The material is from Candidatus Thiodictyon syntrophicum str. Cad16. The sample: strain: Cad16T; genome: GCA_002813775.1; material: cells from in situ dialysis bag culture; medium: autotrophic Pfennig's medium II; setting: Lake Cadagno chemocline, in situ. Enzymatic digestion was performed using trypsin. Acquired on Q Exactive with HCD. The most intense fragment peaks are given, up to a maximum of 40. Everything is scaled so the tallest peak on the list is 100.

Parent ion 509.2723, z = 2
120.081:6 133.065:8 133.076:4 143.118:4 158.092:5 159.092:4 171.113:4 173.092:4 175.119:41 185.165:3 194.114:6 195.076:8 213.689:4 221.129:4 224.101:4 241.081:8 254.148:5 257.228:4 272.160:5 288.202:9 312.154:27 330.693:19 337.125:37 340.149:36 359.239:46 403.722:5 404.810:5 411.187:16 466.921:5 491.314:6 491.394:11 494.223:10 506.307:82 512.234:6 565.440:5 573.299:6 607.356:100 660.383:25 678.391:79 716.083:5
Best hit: [Gln->pyro-Glu]-QEVATFALR (prob. 0.99)
Molecular formula: C46H72N12O14
Calculated monoisotopic mass: 1016.5291 Da
Cleavages seen: 7 of 8
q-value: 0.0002
Source protein: Phage tail protein (THSYN_15335, A0A2K8U9F4)
Residues: 110-118
Matched peaks: 607.356 y5+, 506.307 y4+, 678.391 y6+, 359.239 y3+, 175.119 y1+, 340.149 b3+, 312.154 a3+, 660.383 y6-H2O+, 330.693 y6-H2O++, 411.187 b4+, 494.223 b5-H2O+, 288.202 y2+, 241.081 b2+, 512.234 b5+, 120.081 imm(F), 158.092 y1-NH3+, 254.148 int VAT-H2O, 272.160 int VAT, 173.092 int AT, 143.118 int VA-CO, 171.113 int VA